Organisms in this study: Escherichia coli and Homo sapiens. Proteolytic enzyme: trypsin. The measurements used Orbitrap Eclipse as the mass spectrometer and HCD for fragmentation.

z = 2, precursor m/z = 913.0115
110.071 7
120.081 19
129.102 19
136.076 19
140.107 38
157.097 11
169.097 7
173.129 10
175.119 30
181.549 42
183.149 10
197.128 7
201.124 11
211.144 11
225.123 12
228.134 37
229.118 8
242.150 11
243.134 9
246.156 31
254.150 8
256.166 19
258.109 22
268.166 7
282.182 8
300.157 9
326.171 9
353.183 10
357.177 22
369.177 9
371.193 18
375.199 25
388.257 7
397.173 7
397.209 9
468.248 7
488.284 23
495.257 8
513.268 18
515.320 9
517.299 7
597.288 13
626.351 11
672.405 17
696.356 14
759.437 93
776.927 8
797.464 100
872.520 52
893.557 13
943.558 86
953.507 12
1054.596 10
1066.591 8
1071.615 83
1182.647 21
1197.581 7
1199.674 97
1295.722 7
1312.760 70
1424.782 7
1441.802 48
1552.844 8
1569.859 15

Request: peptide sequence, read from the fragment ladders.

The precursor at m/z 913.0115, charge 2+, has a neutral mass of 1824.008 Da.

Reading the y ions from the C-terminus, with water plus a proton (19.018) as the start:
y1 175.119: +156.101 = R
y2 246.156: +71.037 = A
y3 375.199: +129.043 = E
y4 488.284: +113.085 = L/I
y(n) 672.405: +184.121 = a gap that could be A + L/I
y(n) 759.437: +87.032 = S
y(n) 872.520: +113.083 = L/I
y(n) 943.558: +71.038 = A
y(n) 1071.615: +128.057 = Q
y(n) 1199.674: +128.059 = Q
y(n) 1312.760: +113.086 = L/I
y(n) 1441.802: +129.042 = E
y(n) 1569.859: +128.057 = Q
Subtract the last y ion from the whole peptide (MH+): 255.16 = a gap that could be R + V

b series | from N-terminus | start H+ (1.007):
b(n) 157.097: +156.090 = a gap that could be R, or G + V
b(n) 256.166: +99.069 = V
b(n) 513.268: +257.102 = a gap that could be A + W, or C(+57.02) + P, or E + Q
b(n) 626.351: +113.083 = L/I
b(n) 953.507: +327.156 = a gap that this step does not resolve
b(n) 1066.591: +113.084 = L/I

What the steps support is <gap 156.090>VQELQQALS<gap 184.121>LEAR; they leave the rest open. Each L may be isoleucine.

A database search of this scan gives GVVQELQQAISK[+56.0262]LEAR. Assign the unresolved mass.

Gap 156.090 -> GV (156.090)
Gap 184.121 -> K[+56.0262] (184.121)
The whole peptide comes to 1824.011 Da, against 1824.008 measured.

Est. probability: 90%
Identified fragments:
129.102 a2
157.097 b2
173.129 internal-IS-CO
175.119 y1
201.124 internal-IS
225.123 internal-EL-H2O
228.134 internal-VQ
242.150 internal-LQ
243.134 internal-EL
246.156 y2
256.166 b3
258.109 internal-QE
353.183 internal-QEL-H2O
357.177 internal-VQE
371.193 internal-QEL
375.199 y3
488.284 y4
495.257 b5-H2O
513.268 b5
626.351 b6
672.405 y5
759.437 y6
776.927 y13-NH3++
872.520 y7
943.558 y8
953.507 b9
1054.596 y9-NH3
1066.591 b10
1071.615 y9
1182.647 y10-NH3
1199.674 y10
1295.722 y11-NH3
1312.760 y11
1424.782 y12-NH3
1441.802 y12
1552.844 y13-NH3
1569.859 y13